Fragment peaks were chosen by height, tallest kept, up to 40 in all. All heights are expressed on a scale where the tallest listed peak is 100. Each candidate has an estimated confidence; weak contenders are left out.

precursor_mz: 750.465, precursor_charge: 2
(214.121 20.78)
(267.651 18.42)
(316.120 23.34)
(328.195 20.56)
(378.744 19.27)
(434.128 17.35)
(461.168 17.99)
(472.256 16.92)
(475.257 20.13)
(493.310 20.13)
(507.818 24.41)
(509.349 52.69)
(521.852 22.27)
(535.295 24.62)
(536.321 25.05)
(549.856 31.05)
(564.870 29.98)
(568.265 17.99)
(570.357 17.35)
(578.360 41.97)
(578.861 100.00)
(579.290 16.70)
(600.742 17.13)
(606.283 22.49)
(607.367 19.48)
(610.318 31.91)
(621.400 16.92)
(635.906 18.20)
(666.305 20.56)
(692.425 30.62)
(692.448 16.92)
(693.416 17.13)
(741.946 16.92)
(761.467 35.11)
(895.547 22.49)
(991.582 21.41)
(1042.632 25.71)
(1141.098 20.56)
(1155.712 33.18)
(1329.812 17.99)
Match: [+57.0215]-IPLKPPPLELLNV (prob. 40%)
Neutral mass: 1498.915 Da
Fragment assignments: y9 at 991.582 | y12 at 1329.812 | b4 at 509.349 | b9 at 1042.632 | b10 at 1155.712 | b10 2+ at 578.360 | parent-NH3 2+ at 741.946

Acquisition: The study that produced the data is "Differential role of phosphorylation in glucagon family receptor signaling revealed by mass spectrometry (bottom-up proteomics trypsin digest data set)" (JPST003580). Sample: Homo sapiens. Sample details: strain: FreeStyle 293-F; material: cells; treatment: biotinylated GCGR antagonist; dose: 1 µM; time: 10 min. Enzyme used for proteolysis: trypsin.